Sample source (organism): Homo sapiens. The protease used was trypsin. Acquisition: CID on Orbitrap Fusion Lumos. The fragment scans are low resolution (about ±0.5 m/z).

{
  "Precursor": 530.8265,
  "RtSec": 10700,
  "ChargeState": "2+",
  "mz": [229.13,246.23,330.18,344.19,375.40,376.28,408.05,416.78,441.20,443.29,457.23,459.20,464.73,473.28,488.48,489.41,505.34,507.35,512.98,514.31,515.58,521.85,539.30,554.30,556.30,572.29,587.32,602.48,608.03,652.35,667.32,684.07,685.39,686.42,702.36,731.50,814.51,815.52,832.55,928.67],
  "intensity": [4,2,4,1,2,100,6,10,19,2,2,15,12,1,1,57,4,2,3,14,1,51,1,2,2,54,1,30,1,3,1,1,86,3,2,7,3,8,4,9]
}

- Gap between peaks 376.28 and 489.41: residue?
  The spacing comes out at 113.13. That corresponds to leucine or isoleucine (L/I), residue mass 113.08.

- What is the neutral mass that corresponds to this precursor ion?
  With 1.00728 as the proton mass, (m/z − 1.00728) × 2 = 1059.638 Da.

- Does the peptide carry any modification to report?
  Yes, namely acetylation on the N-terminus and a TMT 6/10/11-plex tag on K7.

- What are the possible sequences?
  [Acetyl]-STLLDIK[TMT6plex] (confidence 85%) or [Acetyl]-STLDLIK[TMT6plex] (confidence 5%)

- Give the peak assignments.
  376.28  y1
489.41  y2
572.29  b5
685.39  b6
521.85  p-H2O^2
686.42  b6 13C